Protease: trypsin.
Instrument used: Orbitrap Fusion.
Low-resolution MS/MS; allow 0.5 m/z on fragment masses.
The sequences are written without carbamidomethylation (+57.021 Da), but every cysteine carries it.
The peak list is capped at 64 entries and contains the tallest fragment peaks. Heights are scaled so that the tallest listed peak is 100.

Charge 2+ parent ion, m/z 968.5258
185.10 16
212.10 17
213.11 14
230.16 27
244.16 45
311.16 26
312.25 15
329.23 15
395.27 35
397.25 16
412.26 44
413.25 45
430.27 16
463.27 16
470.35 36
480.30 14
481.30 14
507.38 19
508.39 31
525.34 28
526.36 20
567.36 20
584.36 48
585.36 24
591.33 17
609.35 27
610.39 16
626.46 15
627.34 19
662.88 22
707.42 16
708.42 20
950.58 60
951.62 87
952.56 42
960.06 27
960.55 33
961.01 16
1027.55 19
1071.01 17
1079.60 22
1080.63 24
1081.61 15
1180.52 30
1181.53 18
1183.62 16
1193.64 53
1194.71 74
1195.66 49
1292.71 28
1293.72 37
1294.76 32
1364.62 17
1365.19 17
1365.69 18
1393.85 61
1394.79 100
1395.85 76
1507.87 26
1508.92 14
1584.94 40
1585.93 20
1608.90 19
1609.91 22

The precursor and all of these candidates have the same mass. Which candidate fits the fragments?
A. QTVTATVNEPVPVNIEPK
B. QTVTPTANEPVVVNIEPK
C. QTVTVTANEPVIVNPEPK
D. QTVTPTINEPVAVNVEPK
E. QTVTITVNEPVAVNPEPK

Answer: E (QTVTITVNEPVAVNPEPK).

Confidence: very strong, 99%
Peak labels:
212.10,b2-H2O+
230.16,b2+
244.16,y2+
311.16,b3-H2O+
329.23,b3+
412.26,b4-H2O+
413.25,b4-NH3+
430.27,b4+
470.35,y4+
525.34,b5-H2O+
567.36,y5-NH3+
584.36,y5+
585.36,y5+ 13C
626.46,b6-H2O+
627.34,b6-NH3+
950.58,y9+
1079.60,y10+
1193.64,y11+
1292.71,y12+
1393.85,y13+